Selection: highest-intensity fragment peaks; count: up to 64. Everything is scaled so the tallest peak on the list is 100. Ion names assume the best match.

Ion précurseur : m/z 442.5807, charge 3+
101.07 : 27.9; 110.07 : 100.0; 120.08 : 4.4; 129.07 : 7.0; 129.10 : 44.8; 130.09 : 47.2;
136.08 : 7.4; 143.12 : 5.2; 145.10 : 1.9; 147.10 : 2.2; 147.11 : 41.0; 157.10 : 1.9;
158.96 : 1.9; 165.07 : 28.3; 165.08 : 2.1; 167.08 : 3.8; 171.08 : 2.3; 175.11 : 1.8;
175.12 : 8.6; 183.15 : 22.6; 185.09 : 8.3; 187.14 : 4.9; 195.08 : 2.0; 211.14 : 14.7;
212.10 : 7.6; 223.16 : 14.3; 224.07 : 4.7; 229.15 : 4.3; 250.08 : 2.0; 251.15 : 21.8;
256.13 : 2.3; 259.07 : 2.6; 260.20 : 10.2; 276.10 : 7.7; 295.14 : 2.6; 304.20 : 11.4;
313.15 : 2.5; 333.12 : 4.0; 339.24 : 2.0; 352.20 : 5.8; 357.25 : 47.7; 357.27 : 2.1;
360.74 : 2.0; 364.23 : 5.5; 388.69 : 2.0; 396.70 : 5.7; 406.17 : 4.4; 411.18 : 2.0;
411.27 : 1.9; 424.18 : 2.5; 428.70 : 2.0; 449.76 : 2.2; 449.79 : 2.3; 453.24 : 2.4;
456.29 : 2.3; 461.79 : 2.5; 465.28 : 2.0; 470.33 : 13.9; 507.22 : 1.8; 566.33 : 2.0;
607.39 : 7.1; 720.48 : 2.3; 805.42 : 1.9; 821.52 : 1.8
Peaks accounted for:
  101.07 immonium Q
  110.07 immonium H
  129.07 internal-GA
  129.10 y1-H2O
  130.09 y1-NH3
  147.11 y1
  183.15 internal-LP-CO
  211.14 internal-LP
  212.10 b2-CH4SO
  223.16 internal-IH-CO
  251.15 internal-IH
  259.07 b2-NH3
  260.20 y2
  276.10 b2
  304.20 y5(2+)
  333.12 b3
  339.24 y3-H2O
  352.20 internal-TIH
  357.25 y3
  360.74 y6(2+)
  364.23 internal-IHL
  411.27 y7(2+)
  428.70 b8(2+)
  453.24 internal-TTIH
  461.79 y8(2+)
  465.28 internal-TIHL
  470.33 y4
  607.39 y5
  720.48 y6
  821.52 y7
Candidate peptides:
1. M(ox)QGATTIHLPLK: 99%
Modified residues: oxidation on M1
Chemical formula: C58H100N16O17S
Monoisotopic mass: 1324.7173 Da
Share of listed intensity explained: 78%

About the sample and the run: Proteolytic enzyme: trypsin. MS used: Q Exactive.